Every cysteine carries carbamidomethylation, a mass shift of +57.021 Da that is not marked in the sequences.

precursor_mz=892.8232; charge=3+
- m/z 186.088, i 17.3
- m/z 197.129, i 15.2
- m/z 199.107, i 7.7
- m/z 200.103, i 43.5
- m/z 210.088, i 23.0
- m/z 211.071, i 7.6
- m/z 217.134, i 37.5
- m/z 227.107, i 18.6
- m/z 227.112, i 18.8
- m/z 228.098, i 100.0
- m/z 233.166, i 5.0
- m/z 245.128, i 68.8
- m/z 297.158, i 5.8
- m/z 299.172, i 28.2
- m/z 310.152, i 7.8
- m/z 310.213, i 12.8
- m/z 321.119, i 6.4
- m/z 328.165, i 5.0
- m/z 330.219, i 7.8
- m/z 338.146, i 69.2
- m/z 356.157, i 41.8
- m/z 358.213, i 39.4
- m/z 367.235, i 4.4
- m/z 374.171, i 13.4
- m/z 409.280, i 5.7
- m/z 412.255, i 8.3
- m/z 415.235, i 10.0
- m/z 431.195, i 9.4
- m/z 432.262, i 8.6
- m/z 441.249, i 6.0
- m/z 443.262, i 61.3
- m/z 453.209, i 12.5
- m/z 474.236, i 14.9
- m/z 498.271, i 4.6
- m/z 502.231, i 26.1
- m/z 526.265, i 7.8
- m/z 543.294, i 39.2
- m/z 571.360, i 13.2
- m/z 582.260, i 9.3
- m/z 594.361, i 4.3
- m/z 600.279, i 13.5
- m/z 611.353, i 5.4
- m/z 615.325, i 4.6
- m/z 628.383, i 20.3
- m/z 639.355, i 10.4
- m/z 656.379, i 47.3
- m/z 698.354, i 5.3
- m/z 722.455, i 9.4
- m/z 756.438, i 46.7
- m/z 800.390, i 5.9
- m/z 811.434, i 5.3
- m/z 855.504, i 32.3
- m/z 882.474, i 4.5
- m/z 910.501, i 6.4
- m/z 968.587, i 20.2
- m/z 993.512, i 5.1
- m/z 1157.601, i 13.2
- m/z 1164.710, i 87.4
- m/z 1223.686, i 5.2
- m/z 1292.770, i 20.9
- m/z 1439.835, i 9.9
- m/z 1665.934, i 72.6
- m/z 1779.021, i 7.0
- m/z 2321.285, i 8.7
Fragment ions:
mz,ion
443.262,y4
571.360,y5 +K
756.438,y7 +GQ
855.504,y8 +V
968.587,y9 +I
1164.710,y11 +PV
1292.770,y13 +GA
1439.835,y14 +F
1665.934,y16 +PE
1779.021,y17 +L
2321.285,y22
228.098,b2 +(fo)-QA
356.157,b3 +Q
453.209,b4 +P
600.279,b5 +F
210.088,b2-H2O
211.071,b2-NH3
338.146,b3-H2O
993.512,b9-H2O
200.103,a2
328.165,a3
186.088,int. GQ
197.129,int. PV
217.134,int. PF-CO
245.128,int. PF
297.158,int. AQP
299.172,int. LGQ
310.213,int. PVI
358.213,int. PFL
374.171,int. PEF
409.280,int. PVIV
412.255,int. LGQL
415.235,int. PFLG
431.195,int. PEFG
502.231,int. PEFGA
543.294,int. PFLGQ
594.361,int. PVIVGQ
656.379,int. PFLGQL
Putative peptide: (fo)-QAQPFLGQLPEFGAPVIVGQKPAQK
Chance of being right: 90%
Runners-up: none
Modifications: formylation on the N-terminus
Molecular formula: C124H194N32O34
Calculated monoisotopic mass: 2675.4435 Da
Precursor error: +1.6 ppm
Explained intensity: 83%
Protein match: Biotin carboxylase (SMACR_09567, A0A8S8ZG96)
Protein positions: 769-793
Protein's organism: Sordaria macrospora

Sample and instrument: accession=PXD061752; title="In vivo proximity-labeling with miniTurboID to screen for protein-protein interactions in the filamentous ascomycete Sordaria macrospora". The sample originates from Sordaria macrospora. Proximity labeling (BioID) with a smaller miniTurboID biotin ligase was tested in the filamentous fungus Sordaria macrospora, using the STRIPAK interactor SCI1 as bait. Strains expressing SCI1-TurboID, SCI1-miniTurboID (complementing a sci1 deletion) or free TurboID (control) were grown in three biological replicates, and biotinylated proteins were enriched and identified by label-free LC-MS. Mycelium grown 3 days in BMM, biotin pulse; lysis, Strep-Tactin affinity capture of biotinylated proteins, SDS-PAGE, in-gel trypsin digestion, C18 StageTips; nanoLC C18 on Q Exactive HF, data-dependent top10 HCD; MaxQuant LFQ. Conditions of this sample: material: mycelium, biotin affinity-enriched proteins; medium: Biomalt maize medium. Digestion was done with trypsin. Recorded on Q Exactive HF. Note that fragments of known charge are reported as if singly charged.